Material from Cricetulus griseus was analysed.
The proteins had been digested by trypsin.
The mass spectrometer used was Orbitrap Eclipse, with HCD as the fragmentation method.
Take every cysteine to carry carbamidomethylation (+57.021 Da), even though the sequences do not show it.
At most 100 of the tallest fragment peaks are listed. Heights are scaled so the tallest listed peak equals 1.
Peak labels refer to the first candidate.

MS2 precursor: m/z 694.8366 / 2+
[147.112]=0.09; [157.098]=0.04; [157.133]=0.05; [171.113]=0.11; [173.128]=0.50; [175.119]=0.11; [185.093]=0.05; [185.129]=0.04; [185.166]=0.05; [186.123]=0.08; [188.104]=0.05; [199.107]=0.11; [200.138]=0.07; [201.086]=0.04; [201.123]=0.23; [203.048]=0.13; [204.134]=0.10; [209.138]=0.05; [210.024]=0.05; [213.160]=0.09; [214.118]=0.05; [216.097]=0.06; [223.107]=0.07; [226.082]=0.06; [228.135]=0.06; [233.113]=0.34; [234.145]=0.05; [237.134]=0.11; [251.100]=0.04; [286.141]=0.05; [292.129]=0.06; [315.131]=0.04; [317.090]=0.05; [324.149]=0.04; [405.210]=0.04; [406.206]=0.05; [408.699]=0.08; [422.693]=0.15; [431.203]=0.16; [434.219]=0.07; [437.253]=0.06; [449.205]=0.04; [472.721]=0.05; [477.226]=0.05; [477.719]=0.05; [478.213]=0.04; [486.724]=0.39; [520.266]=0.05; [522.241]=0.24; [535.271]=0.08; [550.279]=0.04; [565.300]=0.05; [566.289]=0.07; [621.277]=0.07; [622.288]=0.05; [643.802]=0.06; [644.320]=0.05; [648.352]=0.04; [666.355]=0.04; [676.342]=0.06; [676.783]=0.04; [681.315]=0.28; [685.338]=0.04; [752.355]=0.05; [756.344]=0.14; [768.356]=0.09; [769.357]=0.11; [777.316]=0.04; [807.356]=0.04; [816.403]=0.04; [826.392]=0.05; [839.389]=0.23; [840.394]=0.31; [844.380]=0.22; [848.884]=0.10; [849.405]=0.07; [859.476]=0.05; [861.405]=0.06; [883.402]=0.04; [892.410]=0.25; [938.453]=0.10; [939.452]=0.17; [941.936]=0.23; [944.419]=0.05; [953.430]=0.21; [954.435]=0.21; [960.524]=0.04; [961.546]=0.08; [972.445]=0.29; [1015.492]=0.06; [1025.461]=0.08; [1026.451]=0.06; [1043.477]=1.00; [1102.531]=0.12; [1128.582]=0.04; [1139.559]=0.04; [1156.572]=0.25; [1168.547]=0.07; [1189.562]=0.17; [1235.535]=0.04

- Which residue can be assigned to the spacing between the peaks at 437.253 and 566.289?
  The difference is 129.036, which corresponds to glutamate (E), residue mass 129.043.

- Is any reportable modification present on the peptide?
  No, there is none to report.

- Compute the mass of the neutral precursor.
  1387.659 Da, found by subtracting 1.00728 from the m/z and multiplying the difference by 2.

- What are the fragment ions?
  y2 (233.113); b2 (237.134); b4 (437.253); b5 (566.289); b6 (681.315); b7 (844.380); b7^2+ (422.693); b8 (972.445); b8^2+ (486.724); b9 (1043.477); b9^2+ (522.241); b10 (1156.572); b8-H2O (954.435); b8-H2O^2+ (477.719); b8-NH3^2+ (478.213); b9-H2O (1025.461); b9-NH3 (1026.451); a2 (209.138)

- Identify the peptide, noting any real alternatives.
  1. VHTVEDYQAIVD (99%)

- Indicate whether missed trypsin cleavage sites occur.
  No.

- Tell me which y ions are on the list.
  y2.